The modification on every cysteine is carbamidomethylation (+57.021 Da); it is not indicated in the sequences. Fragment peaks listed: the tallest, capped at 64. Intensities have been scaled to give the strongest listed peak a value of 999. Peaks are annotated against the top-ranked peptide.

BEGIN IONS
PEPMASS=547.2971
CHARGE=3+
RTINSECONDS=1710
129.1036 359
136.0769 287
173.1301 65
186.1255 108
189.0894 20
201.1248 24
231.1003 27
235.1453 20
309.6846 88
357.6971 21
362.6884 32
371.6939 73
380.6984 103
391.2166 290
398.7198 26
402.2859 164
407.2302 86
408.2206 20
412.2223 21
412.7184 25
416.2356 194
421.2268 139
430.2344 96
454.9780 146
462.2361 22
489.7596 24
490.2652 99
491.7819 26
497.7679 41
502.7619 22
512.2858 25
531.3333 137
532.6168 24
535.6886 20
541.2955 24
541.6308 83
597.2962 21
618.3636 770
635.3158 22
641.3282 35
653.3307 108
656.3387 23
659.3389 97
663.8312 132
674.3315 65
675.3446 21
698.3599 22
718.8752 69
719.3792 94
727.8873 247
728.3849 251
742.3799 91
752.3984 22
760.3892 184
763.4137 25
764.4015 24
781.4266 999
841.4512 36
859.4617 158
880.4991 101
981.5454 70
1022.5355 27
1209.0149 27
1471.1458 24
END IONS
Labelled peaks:
ion	m/z
y3	402.2859
y4	531.3333
y5	618.3636
y5(2+)	309.6846
y6	781.4266
y6(2+)	391.2166
y7	880.4991
y8	981.5454
y11(2+)	663.8312
y12(2+)	727.8873
b2	186.1255
b6	659.3389
b7	760.3892
b7(2+)	380.6984
b8	859.4617
b8(2+)	430.2344
b9	1022.5355
y1-H2O	129.1036
y6-H2O	763.4137
y6-NH3	764.4015
y12-H2O(2+)	718.8752
y12-NH3(2+)	719.3792
b4-NH3	412.2223
b5-H2O	512.2858
b6-H2O	641.3282
b7-H2O	742.3799
b7-H2O(2+)	371.6939
b8-H2O	841.4512
b8-H2O(2+)	421.2268
b9-H2O(2+)	502.7619
precursor-H2O(3+)	541.2955
TV-CO internal	173.1301
TV internal	201.1248
TE internal	231.1003
imm Y	136.0769
y12(2+) iso1	728.3849
Leading candidate: GKKDTETVYSEVRK [0.99]
Modified residues: none
Formula: C70H118N20O25
Mass error: +7.2 ppm
Cleavages seen: 8 of 13
Observed mass: 1638.869 Da
Order taken from the database: G1-K2, D4-E6, V12-K14

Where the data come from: Sample: Homo sapiens. Dissociation method: HCD.